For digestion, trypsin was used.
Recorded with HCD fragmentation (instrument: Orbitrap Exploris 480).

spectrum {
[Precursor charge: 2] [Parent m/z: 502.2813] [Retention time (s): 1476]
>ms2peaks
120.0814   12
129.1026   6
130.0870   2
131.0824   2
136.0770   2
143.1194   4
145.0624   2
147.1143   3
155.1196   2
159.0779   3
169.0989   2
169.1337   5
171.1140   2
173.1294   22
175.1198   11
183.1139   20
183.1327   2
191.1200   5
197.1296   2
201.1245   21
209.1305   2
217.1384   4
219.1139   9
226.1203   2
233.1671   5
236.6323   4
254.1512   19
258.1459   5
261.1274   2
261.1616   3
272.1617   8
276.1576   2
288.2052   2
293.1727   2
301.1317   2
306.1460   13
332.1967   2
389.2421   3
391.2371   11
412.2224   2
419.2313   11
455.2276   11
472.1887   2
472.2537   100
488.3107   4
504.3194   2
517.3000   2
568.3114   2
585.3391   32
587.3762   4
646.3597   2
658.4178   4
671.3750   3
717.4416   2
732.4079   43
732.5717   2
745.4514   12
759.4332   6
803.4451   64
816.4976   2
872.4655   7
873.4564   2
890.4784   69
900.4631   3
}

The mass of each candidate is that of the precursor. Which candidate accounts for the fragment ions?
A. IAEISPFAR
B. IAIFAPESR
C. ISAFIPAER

Candidate C. b and y ions matched to peaks: 2 for A, 2 for B and 11 for C.

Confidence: highly likely, 90%
What each peak is: 120.0814 is F immonium, 131.0824 is internal SA-CO, 159.0779 is internal SA, 169.0989 is internal PA, 173.1294 is a2, 175.1198 is y1, 183.1139 is b2-H2O, 191.1200 is internal AF-CO, 201.1245 is b2, 219.1139 is internal AF, 233.1671 is internal FI-CO, 236.6323 is y4++, 254.1512 is b3-H2O, 261.1616 is internal FI, 272.1617 is b3, 293.1727 is y5++, 306.1460 is internal SAF, 332.1967 is internal AFI, 391.2371 is a4, 419.2313 is b4, 455.2276 is y4-NH3, 472.2537 is y4, 568.3114 is y5-NH3, 585.3391 is y5, 732.4079 is y6, 803.4451 is y7, 872.4655 is y8-H2O, 873.4564 is y8-NH3, 890.4784 is y8
Likely also present: SGLSAVVLEK (2+), giving 145.0624 is b2, 147.1143 is y1, 258.1459 is b3, 276.1576 is y2, 389.2421 is y3, 488.3107 is y4, 587.3762 is y5, 658.4178 is y6, 745.4514 is y7